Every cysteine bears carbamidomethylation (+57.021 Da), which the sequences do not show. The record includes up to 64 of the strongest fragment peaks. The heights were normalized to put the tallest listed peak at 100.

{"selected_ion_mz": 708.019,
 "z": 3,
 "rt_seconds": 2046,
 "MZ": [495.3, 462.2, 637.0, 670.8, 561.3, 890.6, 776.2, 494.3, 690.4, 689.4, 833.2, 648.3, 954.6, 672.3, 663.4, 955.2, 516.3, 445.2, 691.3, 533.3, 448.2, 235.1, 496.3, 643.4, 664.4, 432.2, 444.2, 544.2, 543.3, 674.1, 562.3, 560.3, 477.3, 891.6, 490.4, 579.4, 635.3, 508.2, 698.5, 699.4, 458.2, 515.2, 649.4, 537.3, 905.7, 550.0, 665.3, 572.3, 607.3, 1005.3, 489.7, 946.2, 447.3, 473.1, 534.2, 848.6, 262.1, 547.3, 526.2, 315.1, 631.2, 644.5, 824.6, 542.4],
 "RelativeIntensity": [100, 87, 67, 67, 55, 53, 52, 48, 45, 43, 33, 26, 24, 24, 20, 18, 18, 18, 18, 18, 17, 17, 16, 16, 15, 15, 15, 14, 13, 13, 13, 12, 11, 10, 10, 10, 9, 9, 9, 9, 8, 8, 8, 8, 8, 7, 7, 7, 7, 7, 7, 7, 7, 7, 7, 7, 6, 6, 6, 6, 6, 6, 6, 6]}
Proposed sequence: ITKDNPNASFEEKTDAVSR
Probability: 99%
Alternatives: none
Elemental formula: C89H144N26O34 | Theoretical neutral mass: 2121.0338 Da | Explained intensity: 40% | Cleavages seen: 11 of 18 | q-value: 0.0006 | Protein: Glyoxylase-like metal-dependent hydrolase (Beta-lactamase superfamily II) (HNR31_002097, A0A7V9Z7D7) | Protein's organism: Thermaerobacillus caldiproteolyticus | Neutral mass: 2121.035 Da | Order not fixed by the main ion series: P6-A8, S9-E12, A16-V17, S18-R19
Peaks accounted for:
462.2,b9-H2O++
637.0,y17+++
670.8,y12++ or y18+++
890.6,y16++
776.2,y14++ or y7
833.2,y15++
648.3,y6
954.6,y17++
432.2,y4
674.1,b12++
635.3,y11++
458.2,b4
649.4,y6 isotope
572.3,b5
1005.3,y18++
262.1,y2
547.3,y5
315.1,a3

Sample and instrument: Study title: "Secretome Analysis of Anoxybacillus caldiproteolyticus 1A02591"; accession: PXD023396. The specimen is from Thermaerobacillus caldiproteolyticus. Experimental condition: strain: 1A02591; material: culture supernatant (secretome); medium: casein medium (0.3% casein, 0.2% yeast extract, artificial seawater, pH 7.5); time: 12 h growth at 55°C; extract: TCA/acetone precipitated proteins, trypsin digest; genome: JAEILW000000000. The protein sample was treated with trypsin for digestion. MS/MS on LTQ Orbitrap Elite, fragmentation by CID. Low-resolution MS/MS; allow 0.5 m/z on fragment masses.